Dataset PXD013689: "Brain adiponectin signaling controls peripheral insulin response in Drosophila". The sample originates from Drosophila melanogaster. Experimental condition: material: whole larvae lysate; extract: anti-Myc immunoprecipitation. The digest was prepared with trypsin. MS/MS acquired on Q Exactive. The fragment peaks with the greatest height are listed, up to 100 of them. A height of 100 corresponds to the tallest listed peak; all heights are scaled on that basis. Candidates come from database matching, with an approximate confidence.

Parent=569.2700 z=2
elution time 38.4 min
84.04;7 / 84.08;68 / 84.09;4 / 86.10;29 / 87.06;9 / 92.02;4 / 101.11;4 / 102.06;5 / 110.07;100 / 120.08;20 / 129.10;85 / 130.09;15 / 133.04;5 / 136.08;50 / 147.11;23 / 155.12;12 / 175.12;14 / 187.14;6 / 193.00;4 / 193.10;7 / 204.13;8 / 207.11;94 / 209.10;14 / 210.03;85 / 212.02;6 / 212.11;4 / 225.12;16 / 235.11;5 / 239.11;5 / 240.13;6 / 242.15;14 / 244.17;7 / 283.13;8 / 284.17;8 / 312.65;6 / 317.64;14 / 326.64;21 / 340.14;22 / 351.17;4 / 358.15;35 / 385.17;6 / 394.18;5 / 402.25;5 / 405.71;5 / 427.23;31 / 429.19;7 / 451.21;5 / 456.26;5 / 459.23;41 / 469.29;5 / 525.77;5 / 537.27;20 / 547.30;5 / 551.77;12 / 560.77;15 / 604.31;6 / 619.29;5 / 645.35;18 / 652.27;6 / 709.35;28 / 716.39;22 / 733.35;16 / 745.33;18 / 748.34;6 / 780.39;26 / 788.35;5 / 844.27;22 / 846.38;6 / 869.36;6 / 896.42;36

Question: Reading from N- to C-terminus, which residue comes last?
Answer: Lysine, symbol K.

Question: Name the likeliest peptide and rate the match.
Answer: GYHAGSLTM(ox)GK
Certainty: 99%

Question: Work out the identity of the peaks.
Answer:
147.11	y1
204.13	y2
351.17	y3
709.35	y7
780.39	y8
459.23	y9++
358.15	b3
429.19	b4
129.10	y1-H2O
130.09	y1-NH3
645.35	y7-CH4SO
716.39	y8-CH4SO
427.23	y9-CH4SO++
340.14	b3-H2O
193.10	a2
537.27	parent-CH4SO++
84.08	imm(K-NH3)
86.10	imm(L/I)
101.11	imm(K)
110.07	imm(H)
136.08	imm(Y)

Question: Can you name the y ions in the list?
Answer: y1, y2, y3, y7, y8 and y9.

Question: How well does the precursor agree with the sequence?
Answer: With a calculated m/z of 569.2715, the error comes to -2.6 ppm.

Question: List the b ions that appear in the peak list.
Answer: b3 and b4.